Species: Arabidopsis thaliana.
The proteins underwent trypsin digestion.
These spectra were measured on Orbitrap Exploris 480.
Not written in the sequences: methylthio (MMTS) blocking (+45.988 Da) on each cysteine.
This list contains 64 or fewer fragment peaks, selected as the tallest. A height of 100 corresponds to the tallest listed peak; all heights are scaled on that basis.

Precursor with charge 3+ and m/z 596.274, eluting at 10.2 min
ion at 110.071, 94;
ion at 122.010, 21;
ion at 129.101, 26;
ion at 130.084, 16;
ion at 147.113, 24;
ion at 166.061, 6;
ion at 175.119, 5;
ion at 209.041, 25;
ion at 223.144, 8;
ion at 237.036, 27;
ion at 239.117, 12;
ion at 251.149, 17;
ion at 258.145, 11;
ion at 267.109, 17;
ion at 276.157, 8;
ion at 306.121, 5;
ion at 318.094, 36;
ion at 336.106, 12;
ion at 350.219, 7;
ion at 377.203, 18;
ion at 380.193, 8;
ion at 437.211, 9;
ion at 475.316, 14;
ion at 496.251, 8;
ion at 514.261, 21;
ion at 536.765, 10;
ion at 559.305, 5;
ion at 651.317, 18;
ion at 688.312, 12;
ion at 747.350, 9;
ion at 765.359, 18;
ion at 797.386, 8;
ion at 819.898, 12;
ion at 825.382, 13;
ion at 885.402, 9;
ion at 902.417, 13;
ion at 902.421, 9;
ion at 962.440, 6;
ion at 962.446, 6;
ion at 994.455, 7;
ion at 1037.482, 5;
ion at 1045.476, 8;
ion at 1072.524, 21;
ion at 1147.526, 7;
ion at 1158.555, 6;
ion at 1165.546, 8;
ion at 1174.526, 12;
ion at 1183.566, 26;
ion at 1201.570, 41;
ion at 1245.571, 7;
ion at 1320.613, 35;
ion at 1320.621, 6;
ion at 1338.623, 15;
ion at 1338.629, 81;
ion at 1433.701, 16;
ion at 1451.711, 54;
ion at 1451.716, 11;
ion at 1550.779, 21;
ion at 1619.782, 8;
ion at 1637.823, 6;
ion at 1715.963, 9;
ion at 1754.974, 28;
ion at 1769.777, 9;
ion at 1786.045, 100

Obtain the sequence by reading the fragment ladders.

A neutral mass of 1785.800 Da follows from the precursor at m/z 596.274 with charge 3+.

y series (read from the C-terminus; start 19.018, water plus a proton):
y1 147.113: +128.095 = K
y2 276.157: +129.044 = E
y3 377.203: +101.046 = T
y4 514.261: +137.058 = H
y5 651.317: +137.056 = H
y6 765.359: +114.042 = N
y7 902.421: +137.062 = H
y9 1072.524: +170.103 = tentatively A + V, or G + L/I, order unknown
y10 1201.570: +129.046 = E
y11 1338.629: +137.059 = H
y12 1451.716: +113.087 = L/I
y13 1550.779: +99.063 = V
y14 1637.823: +87.044 = S
Between the last y ion and the whole peptide (MH+): 148.98 = C(+45.99)

From the N-terminus, the b series, with one proton (1.007) as its origin:
b2 237.036: +236.029 = tentatively C(+45.99) + S, order unknown
b3 336.106: +99.070 = V
b ion 885.402: +549.296 = a gap that this step does not resolve

Putting the steps together: CSVLHE<170.103>HNHHTEK. This is not a full sequence. Any L could be I.

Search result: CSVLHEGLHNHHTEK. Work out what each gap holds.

The gap of 170.103 is GL, calculated 170.106.
Whole peptide: calculated 1785.804 Da, measured 1785.800.

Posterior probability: 0.99
Fragment annotation: H immonium 110.071, y11 1338.629, y10 1201.570, b3-H2O 318.094, b2 237.036, y10-H2O 1183.566, y1-H2O 129.101, a2 209.041, y1 147.113, y13 1550.779, y9 1072.524, y4 514.261, a1 122.010, y3 377.203, y5 651.317, y6 765.359, int(HE) 267.109, int(LH) 251.149, y1-NH3 130.084, y12-H2O 1433.701, b3 336.106, y2-H2O 258.145, y12 1451.716, y9^2+ 536.765, int(LHEG) 437.211, y7 902.421, y6-H2O 747.350, b8 885.402, y4-H2O 496.251, int(LHE) 380.193, y2 276.157, y14-H2O 1619.782, int(VLH) 350.219, y11-H2O 1320.621, y14 1637.823